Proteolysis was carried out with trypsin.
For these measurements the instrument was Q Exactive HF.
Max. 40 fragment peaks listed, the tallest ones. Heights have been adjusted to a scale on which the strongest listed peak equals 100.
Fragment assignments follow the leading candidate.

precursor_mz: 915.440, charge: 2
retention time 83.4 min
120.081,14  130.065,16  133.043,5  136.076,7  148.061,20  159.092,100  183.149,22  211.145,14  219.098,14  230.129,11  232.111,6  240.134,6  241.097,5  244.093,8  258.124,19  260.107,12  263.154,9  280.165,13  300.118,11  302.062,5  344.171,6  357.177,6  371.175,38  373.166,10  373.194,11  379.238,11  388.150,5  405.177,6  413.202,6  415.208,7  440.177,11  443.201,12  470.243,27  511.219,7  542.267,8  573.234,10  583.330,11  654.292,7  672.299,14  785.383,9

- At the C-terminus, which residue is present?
  E (glutamate).

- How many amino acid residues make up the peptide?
  17 residues in total.

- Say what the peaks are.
  148.06 -> y1 +E; 219.10 -> y2 +A; 405.18 -> y3 +W; 300.12 -> b3 +SDP; 413.20 -> b4 +L; 573.23 -> b5 +C(cam); 672.30 -> b6 +V; 785.38 -> b7 +L; 654.29 -> b6-H2O; 357.18 -> int LQD; 371.18 -> int PLC(cam); 470.24 -> int PLC(cam)V; 583.33 -> int PLC(cam)VL; 133.04 -> immonium C(cam); 159.09 -> immonium W

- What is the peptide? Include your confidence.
  SDPLC(cam)VLLQDVGGAWAE
Assignment confidence: 0.99